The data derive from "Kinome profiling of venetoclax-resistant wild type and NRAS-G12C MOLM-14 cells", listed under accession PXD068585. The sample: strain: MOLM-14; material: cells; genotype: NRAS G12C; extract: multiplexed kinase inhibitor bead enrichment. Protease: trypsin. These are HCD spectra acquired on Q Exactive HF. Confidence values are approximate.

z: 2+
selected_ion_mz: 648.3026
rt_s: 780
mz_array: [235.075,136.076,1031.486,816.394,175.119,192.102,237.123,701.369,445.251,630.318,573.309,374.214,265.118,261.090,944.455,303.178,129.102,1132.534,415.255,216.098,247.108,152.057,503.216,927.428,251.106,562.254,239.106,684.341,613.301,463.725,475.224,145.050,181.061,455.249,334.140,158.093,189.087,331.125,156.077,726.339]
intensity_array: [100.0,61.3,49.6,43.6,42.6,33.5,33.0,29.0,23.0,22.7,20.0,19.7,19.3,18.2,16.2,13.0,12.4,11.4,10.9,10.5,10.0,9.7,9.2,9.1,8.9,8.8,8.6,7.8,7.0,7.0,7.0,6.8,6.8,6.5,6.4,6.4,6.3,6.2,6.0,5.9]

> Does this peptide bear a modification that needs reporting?
No, there is none to report.

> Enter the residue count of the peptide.
A total of 11 residues.

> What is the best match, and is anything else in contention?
{"YTSQDQQAAQR": "confident, 99%"}

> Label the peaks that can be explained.
175.119 (y1), 303.178 (y2), 374.214 (y3), 445.251 (y4), 573.309 (y5), 701.369 (y6), 816.394 (y7), 944.455 (y8), 1031.486 (y9), 1132.534 (y10), 265.118 (b2), 158.093 (y1-NH3), 684.341 (y6-NH3), 927.428 (y8-NH3), 463.725 (y8-H2O++), 247.108 (b2-H2O), 334.140 (b3-H2O), 237.123 (a2), 189.087 (TS internal), 216.098 (SQ internal), 331.125 (SQD internal), 136.076 (immonium Y)

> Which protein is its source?
GTPase IMAP family member 2 (GIMAP2, Q9UG22), residues 118 to 128.

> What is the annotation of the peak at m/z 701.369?
m/z 701.369 is due to y6, that is, the last 6 residues (QQAAQR), charge 1+.

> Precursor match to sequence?
The calculated value is m/z 648.3024, and the resulting error is +0.4 ppm.

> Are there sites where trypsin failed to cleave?
None present.